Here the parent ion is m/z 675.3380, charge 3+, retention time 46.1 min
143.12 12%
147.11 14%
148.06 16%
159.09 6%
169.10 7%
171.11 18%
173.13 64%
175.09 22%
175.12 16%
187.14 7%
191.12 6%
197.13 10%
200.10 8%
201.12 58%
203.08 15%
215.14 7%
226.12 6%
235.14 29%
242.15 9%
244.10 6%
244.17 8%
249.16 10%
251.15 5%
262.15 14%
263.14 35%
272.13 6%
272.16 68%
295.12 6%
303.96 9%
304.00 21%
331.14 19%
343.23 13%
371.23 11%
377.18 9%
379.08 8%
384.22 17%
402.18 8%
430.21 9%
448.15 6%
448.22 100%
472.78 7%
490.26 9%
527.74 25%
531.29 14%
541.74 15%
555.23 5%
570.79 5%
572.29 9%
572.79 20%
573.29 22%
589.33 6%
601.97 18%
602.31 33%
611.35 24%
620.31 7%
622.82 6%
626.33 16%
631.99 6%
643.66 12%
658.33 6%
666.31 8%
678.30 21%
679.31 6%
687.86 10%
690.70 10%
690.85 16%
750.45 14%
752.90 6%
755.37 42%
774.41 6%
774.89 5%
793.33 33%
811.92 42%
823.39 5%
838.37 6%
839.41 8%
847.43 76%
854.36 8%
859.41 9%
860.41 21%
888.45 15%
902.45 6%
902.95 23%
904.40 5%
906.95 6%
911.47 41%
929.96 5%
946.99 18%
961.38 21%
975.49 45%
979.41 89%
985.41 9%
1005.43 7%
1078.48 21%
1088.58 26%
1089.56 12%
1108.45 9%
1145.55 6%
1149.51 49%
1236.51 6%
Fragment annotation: 175.12 y1 +R, 531.29 y4 +EQV, 626.33 y10++, 690.85 y11++ +E, 755.37 y12++ +E, 811.92 y13++ +L, 847.43 y14++ +A, 911.47 y15++ +Q, 946.99 y16++ +A, 203.08 b2 +MA, 331.14 b3 +Q, 402.18 b4 +A, 902.45 y15-H2O++, 902.95 y15-NH3++, 175.09 a2, 384.22 internal AQAL
Leading candidate: MAQALEELRAQHDEQVR, probability 0.99
Modifications: none
Elemental formula: C83H138N28O29S
Calculated monoisotopic mass: 2022.9905 Da
Mass error: +0.8 ppm
Intensity explained: 22%
Cleavages seen: 9 of 16
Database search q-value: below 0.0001

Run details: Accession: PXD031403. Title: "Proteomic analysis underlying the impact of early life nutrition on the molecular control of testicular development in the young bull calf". The biological material was derived from Bos taurus. Sample conditions: material: testes parenchyma. For digestion, trypsin was used. These are HCD spectra acquired on Q Exactive.